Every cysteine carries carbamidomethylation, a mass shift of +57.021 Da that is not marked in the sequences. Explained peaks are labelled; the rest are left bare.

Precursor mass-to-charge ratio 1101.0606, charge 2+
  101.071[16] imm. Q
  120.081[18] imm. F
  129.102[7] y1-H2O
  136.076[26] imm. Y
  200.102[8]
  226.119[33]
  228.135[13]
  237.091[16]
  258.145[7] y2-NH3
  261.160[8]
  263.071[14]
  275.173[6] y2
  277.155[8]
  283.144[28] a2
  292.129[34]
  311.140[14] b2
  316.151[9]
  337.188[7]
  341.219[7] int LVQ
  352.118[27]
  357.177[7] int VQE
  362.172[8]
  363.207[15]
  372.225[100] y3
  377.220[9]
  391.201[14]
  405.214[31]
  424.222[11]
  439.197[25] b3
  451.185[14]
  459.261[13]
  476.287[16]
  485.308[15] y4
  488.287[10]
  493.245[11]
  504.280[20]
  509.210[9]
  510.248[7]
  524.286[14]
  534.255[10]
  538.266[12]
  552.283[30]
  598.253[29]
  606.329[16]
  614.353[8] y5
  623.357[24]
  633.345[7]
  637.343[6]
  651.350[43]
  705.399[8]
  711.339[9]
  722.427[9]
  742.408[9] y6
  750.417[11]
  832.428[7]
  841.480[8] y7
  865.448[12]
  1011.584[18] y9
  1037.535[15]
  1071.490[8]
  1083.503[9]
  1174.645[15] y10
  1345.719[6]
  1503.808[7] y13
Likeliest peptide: FYQASTSELYGLVQEIPQK (confidence 99%)
Modified residues: none
Formula: C101H153N23O32
Error: +0.7 ppm
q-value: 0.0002
Taxon: Vibrio cholerae
Observed mass: 2200.107 Da

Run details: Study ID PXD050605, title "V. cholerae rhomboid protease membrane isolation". This one is from Vibrio cholerae O1 biovar El Tor str. N16961. Experimental condition: strain: N16961; material: membrane fraction; fraction: gel band 10. Proteolysis: trypsin. Spectra from Orbitrap Fusion Lumos.